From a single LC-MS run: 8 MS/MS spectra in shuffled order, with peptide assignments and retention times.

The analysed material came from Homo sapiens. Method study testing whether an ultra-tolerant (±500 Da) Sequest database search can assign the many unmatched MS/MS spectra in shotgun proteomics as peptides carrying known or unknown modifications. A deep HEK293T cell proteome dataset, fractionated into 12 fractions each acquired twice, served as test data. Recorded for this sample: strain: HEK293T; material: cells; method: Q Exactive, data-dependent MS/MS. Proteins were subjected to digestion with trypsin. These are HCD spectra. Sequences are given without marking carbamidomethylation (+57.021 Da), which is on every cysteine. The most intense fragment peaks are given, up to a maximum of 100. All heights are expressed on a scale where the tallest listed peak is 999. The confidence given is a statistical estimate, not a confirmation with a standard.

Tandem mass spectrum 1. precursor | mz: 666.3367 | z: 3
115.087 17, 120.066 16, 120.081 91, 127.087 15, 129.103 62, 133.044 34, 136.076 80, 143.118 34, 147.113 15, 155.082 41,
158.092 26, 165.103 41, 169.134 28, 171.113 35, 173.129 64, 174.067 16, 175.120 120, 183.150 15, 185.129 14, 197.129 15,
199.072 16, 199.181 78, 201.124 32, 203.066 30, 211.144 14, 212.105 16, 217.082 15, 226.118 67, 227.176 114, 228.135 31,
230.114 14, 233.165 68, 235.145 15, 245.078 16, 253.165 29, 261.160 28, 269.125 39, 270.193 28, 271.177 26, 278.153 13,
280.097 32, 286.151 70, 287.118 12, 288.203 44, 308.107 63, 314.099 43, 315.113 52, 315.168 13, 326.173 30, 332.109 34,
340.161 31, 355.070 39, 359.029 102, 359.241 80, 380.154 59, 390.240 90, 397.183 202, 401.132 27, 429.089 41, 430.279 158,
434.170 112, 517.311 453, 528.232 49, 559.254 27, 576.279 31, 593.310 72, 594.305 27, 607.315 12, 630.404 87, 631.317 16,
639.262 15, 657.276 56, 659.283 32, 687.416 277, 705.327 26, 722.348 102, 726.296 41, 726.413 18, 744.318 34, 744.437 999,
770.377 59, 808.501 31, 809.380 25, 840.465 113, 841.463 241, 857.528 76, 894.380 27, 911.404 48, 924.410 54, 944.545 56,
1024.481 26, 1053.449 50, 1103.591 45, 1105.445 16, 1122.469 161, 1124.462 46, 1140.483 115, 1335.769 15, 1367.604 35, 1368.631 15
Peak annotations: 175.12 -> y(1), 288.20 -> y(2), 359.24 -> y(3), 430.28 -> y(4), 517.31 -> y(5), 687.42 -> y(7), 744.44 -> y(8), 857.53 -> y(9), 155.08 -> b(2), 269.13 -> b(3), 397.18 -> b(4), 593.31 -> b(6), 722.35 -> b(7), 809.38 -> b(8), 924.41 -> b(9), 1053.45 -> b(10), 1140.48 -> b(11), 1367.60 -> b(14), 158.09 -> y(1)-NH3, 270.19 -> y(2)-H2O, 271.18 -> y(2)-NH3, 380.15 -> b(4)-NH3, 576.28 -> b(6)-NH3, 705.33 -> b(7)-NH3, 1122.47 -> b(11)-H2O, 127.09 -> a(2), 143.12 -> internal LG-CO, 169.13 -> internal PV-CO, 171.11 -> internal LG, 173.13 -> internal SL-CO, 185.13 -> internal AL, 197.13 -> internal PV, 199.07 -> internal ES-H2O, 201.12 -> internal SL, 203.07 -> internal SD, 212.11 -> internal PN, 217.08 -> internal ES, 226.12 -> internal QP, 228.14 -> internal LGG, 230.11 -> internal SAA, 245.08 -> internal DE, 314.10 -> internal ESD-H2O, 315.17 -> internal SLGG, 326.17 -> internal PVE, 332.11 -> internal ESD, 340.16 -> internal PNQ, 528.23 -> internal PVESD, 657.28 -> internal PVESDE
Possible sequences:
#1 GPNQPVESDESLGGLSAALR, 0.99
RT: 165.1 min

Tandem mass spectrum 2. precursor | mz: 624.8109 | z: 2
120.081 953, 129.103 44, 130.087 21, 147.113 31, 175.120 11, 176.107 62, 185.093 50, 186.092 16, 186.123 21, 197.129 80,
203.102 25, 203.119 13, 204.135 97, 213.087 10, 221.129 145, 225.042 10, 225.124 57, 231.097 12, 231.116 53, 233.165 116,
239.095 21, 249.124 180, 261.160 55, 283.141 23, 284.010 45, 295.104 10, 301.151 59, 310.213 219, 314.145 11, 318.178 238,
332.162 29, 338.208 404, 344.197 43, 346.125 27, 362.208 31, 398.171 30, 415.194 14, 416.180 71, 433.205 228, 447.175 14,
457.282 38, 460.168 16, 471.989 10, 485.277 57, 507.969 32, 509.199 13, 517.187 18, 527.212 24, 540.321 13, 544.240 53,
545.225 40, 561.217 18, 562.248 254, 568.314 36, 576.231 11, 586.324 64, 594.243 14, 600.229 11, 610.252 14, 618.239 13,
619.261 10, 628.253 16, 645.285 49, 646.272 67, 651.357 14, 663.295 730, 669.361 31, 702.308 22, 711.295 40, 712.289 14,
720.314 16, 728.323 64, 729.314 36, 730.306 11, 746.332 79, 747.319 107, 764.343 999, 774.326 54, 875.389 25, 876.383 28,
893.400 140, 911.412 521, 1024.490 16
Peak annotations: 147.11 -> y(1), 204.14 -> y(2), 318.18 -> y(3), 433.21 -> y(4), 562.25 -> y(5), 663.30 -> y(6), 764.34 -> y(7), 911.41 -> y(8), 1024.49 -> y(9), 225.12 -> b(2), 338.21 -> b(3), 485.28 -> b(4), 586.32 -> b(5), 129.10 -> y(1)-H2O, 130.09 -> y(1)-NH3, 186.12 -> y(2)-H2O, 301.15 -> y(3)-NH3, 415.19 -> y(4)-H2O, 416.18 -> y(4)-NH3, 544.24 -> y(5)-H2O, 545.23 -> y(5)-NH3, 645.29 -> y(6)-H2O, 646.27 -> y(6)-NH3, 746.33 -> y(7)-H2O, 747.32 -> y(7)-NH3, 893.40 -> y(8)-H2O, 568.31 -> b(5)-H2O, 669.36 -> b(6)-H2O, 197.13 -> a(2), 310.21 -> a(3), 457.28 -> a(4), 185.09 -> internal TT-H2O, 203.10 -> internal TT, 213.09 -> internal TE-H2O, 221.13 -> internal FT-CO, 231.10 -> internal TE, 233.17 -> internal IF-CO, 249.12 -> internal FT, 261.16 -> internal IF, 344.20 -> internal IFT-H2O, 346.13 -> internal TED, 362.21 -> internal IFT, 447.18 -> internal TTED, 460.17 -> internal TEDN, 120.08 -> imm(F)
Possible sequences:
#1 [Gln->pyro-Glu]-QLIFTTEDNGK, 0.99
RT: 161.5 min

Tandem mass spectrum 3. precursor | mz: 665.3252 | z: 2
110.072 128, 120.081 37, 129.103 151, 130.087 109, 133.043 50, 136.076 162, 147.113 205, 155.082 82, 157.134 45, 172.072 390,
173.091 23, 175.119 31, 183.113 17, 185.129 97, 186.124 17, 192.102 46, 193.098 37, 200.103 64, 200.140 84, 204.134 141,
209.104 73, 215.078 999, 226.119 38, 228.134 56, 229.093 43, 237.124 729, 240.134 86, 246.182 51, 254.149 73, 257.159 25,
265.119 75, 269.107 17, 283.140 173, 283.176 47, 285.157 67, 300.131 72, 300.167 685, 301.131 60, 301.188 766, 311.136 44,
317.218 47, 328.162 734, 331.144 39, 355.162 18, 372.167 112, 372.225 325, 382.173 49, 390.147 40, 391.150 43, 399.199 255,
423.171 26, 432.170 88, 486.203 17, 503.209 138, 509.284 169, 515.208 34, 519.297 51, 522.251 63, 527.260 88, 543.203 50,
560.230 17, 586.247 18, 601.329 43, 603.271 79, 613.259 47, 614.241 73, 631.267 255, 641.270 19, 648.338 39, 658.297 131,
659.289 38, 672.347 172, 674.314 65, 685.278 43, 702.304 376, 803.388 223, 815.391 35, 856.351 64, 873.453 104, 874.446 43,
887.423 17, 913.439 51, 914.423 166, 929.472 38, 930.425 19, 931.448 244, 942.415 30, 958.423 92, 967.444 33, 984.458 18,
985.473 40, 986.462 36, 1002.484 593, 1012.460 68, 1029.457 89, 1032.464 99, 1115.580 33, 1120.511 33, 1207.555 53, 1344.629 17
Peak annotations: 147.11 -> y(1), 204.13 -> y(2), 301.19 -> y(3), 372.23 -> y(4), 509.28 -> y(5), 672.35 -> y(6), 803.39 -> y(7), 931.45 -> y(8), 1002.48 -> y(9), 215.08 -> b(2), 328.16 -> b(3), 399.20 -> b(4), 527.26 -> b(5), 658.30 -> b(6), 958.42 -> b(8), 1029.46 -> b(9), 129.10 -> y(1)-H2O, 130.09 -> y(1)-NH3, 186.12 -> y(2)-H2O, 283.18 -> y(3)-H2O, 914.42 -> y(8)-NH3, 311.14 -> b(3)-NH3, 382.17 -> b(4)-NH3, 641.27 -> b(6)-NH3, 300.17 -> a(3), 930.43 -> a(8), 155.08 -> internal PG, 157.13 -> internal IA-CO, 185.13 -> internal IA, 200.10 -> internal AQ, 200.14 -> internal NI-CO, 209.10 -> internal HA, 226.12 -> internal APG, 228.13 -> internal NI, 301.13 -> internal YH, 331.14 -> internal AQM, 372.17 -> internal YHA, 423.17 -> internal QMY, 432.17 -> internal MYH, 503.21 -> internal MYHA, 560.23 -> internal QMYH, 110.07 -> imm(H), 136.08 -> imm(Y)
Possible sequences:
#1 [Carbamyl]-GNIAQMYHAPGK, 0.99
RT: 99.8 min

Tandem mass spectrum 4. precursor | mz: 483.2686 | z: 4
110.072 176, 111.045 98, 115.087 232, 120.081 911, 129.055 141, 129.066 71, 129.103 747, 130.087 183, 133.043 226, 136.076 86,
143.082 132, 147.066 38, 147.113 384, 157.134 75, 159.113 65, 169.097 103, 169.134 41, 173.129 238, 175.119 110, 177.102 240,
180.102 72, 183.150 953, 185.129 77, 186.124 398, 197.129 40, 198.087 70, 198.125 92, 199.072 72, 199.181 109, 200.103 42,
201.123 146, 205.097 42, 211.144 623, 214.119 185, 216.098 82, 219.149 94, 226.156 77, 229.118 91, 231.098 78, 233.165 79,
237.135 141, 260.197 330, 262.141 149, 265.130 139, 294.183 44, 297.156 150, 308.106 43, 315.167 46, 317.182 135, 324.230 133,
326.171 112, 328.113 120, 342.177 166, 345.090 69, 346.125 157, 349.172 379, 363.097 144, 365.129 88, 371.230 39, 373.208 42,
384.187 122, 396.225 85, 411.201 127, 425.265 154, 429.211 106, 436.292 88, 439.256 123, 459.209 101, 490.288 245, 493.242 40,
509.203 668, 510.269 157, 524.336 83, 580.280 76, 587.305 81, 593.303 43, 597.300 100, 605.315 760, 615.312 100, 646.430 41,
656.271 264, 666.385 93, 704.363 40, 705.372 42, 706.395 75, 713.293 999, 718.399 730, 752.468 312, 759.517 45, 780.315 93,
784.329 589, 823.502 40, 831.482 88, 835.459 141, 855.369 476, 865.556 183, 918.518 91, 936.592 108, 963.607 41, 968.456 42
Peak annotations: 147.11 -> y(1), 262.14 -> y(2), 349.17 -> y(3), 509.20 -> y(4), 656.27 -> y(5), 713.29 -> y(6), 784.33 -> y(7), 855.37 -> y(8), 968.46 -> y(9), 317.18 -> b(3), 752.47 -> b(7), 425.27 -> b(8)++, 129.10 -> y(1)-H2O, 130.09 -> y(1)-NH3, 198.13 -> b(2)-H2O, 396.23 -> b(4)-H2O, 200.10 -> internal AAG, 324.23 -> internal IPI, 345.09 -> internal CSD-H2O, 363.10 -> internal CSD, 365.13 -> internal GFC, 436.29 -> internal PKPI, 646.43 -> internal PKPIPI, 120.08 -> imm(F), 133.04 -> imm(C(cam))
Possible sequences:
#1 KSTPKPIPILAAGFCSDK, 0.99
Probable second peptide in the scan: NVQSVSIIDTELK [z=3] - 214.12 -> b(2), 260.20 -> y(2), 342.18 -> b(3), 429.21 -> b(4), 490.29 -> y(4), 605.32 -> y(5), 615.31 -> b(6), 718.40 -> y(6), 831.48 -> y(7), 918.52 -> y(8)
RT: 147.5 min

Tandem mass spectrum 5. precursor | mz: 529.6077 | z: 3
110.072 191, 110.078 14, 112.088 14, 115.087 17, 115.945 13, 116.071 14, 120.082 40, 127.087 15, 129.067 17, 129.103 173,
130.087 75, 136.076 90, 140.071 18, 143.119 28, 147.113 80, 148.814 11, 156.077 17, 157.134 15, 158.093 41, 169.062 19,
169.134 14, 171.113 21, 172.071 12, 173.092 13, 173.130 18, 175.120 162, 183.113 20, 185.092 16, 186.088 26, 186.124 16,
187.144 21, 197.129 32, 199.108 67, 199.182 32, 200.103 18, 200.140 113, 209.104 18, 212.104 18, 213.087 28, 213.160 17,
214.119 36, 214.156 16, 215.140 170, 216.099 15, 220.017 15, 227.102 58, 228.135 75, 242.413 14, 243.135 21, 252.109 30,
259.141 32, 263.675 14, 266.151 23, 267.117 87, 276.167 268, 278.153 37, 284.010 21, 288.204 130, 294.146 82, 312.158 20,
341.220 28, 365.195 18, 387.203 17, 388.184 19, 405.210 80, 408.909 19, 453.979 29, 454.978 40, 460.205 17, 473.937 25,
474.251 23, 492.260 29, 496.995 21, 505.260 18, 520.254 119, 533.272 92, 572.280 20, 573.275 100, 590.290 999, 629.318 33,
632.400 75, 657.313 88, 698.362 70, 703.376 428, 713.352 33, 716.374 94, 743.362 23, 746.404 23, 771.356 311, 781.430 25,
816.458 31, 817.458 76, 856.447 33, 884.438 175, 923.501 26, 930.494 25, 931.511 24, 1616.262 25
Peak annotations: 175.12 -> y(1), 276.17 -> y(2), 405.21 -> y(3), 533.27 -> y(4), 590.29 -> y(5), 703.38 -> y(6), 816.46 -> y(7), 213.09 -> b(2), 312.16 -> b(3), 520.25 -> b(5), 657.31 -> b(6), 771.36 -> b(7), 884.44 -> b(8), 158.09 -> y(1)-NH3, 259.14 -> y(2)-NH3, 387.20 -> y(3)-H2O, 388.18 -> y(3)-NH3, 572.28 -> y(5)-H2O, 294.15 -> b(3)-H2O, 185.09 -> a(2), 492.26 -> a(5), 629.32 -> a(6), 743.36 -> a(7), 856.45 -> a(8), 143.12 -> internal VA-CO, 171.11 -> internal VA, 186.09 -> internal GQ, 200.14 -> internal NL-CO, 209.10 -> internal AH, 228.14 -> internal NL, 252.11 -> internal HN, 341.22 -> internal NLL, 365.20 -> internal HNL, 460.21 -> internal AHHN, 110.07 -> imm(H), 112.09 -> imm(R-NH3)
Possible sequences:
#1 [Gln->pyro-Glu]-QTVAHHNLLGQETR, 0.99
RT: 74.7 min

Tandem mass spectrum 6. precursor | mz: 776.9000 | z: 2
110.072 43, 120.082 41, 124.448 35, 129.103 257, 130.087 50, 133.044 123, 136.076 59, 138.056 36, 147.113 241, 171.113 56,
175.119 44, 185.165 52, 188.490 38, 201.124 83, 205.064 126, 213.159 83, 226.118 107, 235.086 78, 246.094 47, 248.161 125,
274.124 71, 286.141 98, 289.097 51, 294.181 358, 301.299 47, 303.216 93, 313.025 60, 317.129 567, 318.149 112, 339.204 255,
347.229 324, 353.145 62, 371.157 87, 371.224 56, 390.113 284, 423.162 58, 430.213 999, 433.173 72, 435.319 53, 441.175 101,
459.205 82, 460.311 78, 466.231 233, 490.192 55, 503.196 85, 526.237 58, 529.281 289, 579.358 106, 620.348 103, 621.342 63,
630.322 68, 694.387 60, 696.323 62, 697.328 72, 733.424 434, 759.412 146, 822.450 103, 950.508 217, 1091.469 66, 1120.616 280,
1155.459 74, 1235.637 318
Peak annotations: 147.11 -> y(1), 303.22 -> y(2), 579.36 -> y(4), 694.39 -> y(5), 822.45 -> y(6), 950.51 -> y(7), 1120.62 -> y(9), 1235.64 -> y(10), 205.06 -> b(2), 318.15 -> b(3), 433.17 -> b(4), 490.19 -> b(5), 129.10 -> y(1)-H2O, 130.09 -> y(1)-NH3, 286.14 -> internal GLD, 136.08 -> imm(Y)
Possible sequences:
#1 M[Oxidation]GLDGLQQDYIRK, 0.90
RT: 111.2 min

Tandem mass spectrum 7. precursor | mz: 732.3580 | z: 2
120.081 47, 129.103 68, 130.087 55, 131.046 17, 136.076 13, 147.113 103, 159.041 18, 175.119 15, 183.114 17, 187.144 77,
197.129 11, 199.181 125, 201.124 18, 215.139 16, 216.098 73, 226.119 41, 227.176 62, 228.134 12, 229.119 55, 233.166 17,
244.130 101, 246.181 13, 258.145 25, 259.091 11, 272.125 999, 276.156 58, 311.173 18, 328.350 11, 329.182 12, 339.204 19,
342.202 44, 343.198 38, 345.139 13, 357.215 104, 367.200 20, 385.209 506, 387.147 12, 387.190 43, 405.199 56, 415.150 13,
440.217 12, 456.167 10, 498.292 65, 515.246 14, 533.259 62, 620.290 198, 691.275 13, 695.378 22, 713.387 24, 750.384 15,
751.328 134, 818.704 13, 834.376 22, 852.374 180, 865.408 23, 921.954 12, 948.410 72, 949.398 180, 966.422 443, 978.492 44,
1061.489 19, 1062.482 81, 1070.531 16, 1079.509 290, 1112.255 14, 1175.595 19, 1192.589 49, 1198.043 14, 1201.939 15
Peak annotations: 147.11 -> y(1), 276.16 -> y(2), 405.20 -> y(3), 533.26 -> y(4), 620.29 -> y(5), 751.33 -> y(6), 852.37 -> y(7), 966.42 -> y(8), 1079.51 -> y(9), 1192.59 -> y(10), 159.04 -> b(1), 272.13 -> b(2), 385.21 -> b(3), 498.29 -> b(4), 713.39 -> b(6), 129.10 -> y(1)-H2O, 130.09 -> y(1)-NH3, 258.15 -> y(2)-H2O, 387.19 -> y(3)-H2O, 515.25 -> y(4)-H2O, 948.41 -> y(8)-H2O, 949.40 -> y(8)-NH3, 1061.49 -> y(9)-H2O, 1062.48 -> y(9)-NH3, 367.20 -> b(3)-H2O, 695.38 -> b(6)-H2O, 131.05 -> a(1), 244.13 -> a(2), 357.22 -> a(3), 199.18 -> internal LL-CO, 216.10 -> internal NT, 227.18 -> internal LL, 228.13 -> internal LN, 259.09 -> internal EE, 311.17 -> internal LNT-H2O, 329.18 -> internal LNT, 345.14 -> internal SQE
Possible sequences:
#1 [Carbamyl]-DLLLNTMSQEEK, 0.99
RT: 194.3 min

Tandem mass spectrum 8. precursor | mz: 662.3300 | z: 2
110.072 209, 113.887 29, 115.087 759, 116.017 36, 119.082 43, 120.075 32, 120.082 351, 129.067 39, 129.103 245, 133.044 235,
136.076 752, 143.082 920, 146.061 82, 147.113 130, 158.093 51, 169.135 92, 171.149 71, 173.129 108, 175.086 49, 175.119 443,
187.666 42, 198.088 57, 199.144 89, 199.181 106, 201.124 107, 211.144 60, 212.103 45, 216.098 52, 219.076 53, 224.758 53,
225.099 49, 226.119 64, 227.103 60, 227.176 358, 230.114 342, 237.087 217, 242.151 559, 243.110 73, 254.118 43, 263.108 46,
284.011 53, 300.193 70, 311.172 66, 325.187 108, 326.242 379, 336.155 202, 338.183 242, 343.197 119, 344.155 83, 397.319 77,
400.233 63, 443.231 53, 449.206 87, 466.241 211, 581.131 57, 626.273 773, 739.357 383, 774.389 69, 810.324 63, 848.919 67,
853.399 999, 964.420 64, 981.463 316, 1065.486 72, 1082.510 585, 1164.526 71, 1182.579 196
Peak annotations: 175.12 -> y(1), 338.18 -> y(2), 466.24 -> y(3), 626.27 -> y(4), 739.36 -> y(5), 853.40 -> y(6), 981.46 -> y(7), 1082.51 -> y(8), 143.08 -> b(1), 242.15 -> b(2), 343.20 -> b(3), 158.09 -> y(1)-NH3, 1065.49 -> y(8)-NH3, 325.19 -> b(3)-H2O, 115.09 -> a(1), 173.13 -> internal VT-CO, 201.12 -> internal VT, 212.10 -> internal TQ-H2O, 230.11 -> internal TQ, 243.11 -> internal QN, 344.16 -> internal TQN, 133.04 -> imm(C(cam)), 136.08 -> imm(Y)
Possible sequences:
#1 [Carbamyl]-VVTQNICQYR, 0.99
RT: 126.1 min